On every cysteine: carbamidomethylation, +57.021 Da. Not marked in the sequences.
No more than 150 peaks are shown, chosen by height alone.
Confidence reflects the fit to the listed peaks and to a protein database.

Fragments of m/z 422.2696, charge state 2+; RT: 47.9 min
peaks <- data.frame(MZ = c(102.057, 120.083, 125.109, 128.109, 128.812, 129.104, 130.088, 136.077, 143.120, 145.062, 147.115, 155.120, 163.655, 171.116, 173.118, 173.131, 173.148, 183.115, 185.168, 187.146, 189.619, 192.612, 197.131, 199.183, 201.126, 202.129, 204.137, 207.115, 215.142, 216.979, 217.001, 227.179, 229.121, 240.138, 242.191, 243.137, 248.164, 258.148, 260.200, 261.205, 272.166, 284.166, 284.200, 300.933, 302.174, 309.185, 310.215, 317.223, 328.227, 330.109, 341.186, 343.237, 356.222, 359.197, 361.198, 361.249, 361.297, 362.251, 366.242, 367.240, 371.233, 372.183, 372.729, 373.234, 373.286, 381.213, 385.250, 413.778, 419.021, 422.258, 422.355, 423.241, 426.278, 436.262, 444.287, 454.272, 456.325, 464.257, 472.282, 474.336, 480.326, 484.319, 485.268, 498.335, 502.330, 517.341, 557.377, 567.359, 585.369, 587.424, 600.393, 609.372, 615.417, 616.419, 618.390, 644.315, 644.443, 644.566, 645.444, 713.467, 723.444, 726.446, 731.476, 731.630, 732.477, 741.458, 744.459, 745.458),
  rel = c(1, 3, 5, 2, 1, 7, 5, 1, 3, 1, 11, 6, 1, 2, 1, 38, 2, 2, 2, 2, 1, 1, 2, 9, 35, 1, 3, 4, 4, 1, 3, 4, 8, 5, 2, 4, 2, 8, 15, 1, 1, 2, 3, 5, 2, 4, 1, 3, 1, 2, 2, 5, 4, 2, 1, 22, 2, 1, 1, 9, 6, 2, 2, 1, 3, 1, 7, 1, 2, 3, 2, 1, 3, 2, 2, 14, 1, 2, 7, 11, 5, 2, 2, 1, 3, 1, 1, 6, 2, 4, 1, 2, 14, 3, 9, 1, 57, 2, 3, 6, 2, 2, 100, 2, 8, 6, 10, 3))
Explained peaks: 147.115 (y1); 260.200 (y2); 373.286 (y3); 502.330 (y4); 615.417 (y5); 744.459 (y6); 372.729 (y6++); 229.121 (b2); 129.104 (y1-H2O); 130.088 (y1-NH3); 242.191 (y2-H2O); 484.319 (y4-H2O); 726.446 (y6-H2O); 201.126 (a2); 102.057 (immonium E); 202.129 (a2 isotope); 261.205 (y2 isotope); 373.234 (y6++ isotope); 616.419 (y5 isotope); 745.458 (y6 isotope)
Top candidate: VEIEILK (prob. 0.50); VEIELLK (prob. 0.50)
Mass alone cannot separate the I and L versions.
Precursor neutral mass: 842.525 Da
Likely co-fragmented peptide: LSGLITIK (2+), giving 258.148 (b3); 361.249 (y3); 371.233 (b4); 474.336 (y4); 585.369 (b6); 587.424 (y5); 644.443 (y6); 731.476 (y7)

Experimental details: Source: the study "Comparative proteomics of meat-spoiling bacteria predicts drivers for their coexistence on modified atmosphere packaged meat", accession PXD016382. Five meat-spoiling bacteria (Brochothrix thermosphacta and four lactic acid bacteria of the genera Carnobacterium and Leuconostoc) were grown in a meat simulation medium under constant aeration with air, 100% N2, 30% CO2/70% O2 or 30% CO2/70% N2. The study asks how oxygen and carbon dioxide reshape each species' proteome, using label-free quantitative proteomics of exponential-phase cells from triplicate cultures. Sample details: material: bacterial cells; medium: meat simulation medium; time: exponential growth phase. Proteins were proteolysed with trypsin. Mass spectrometer Q Exactive HF-X, fragmentation HCD.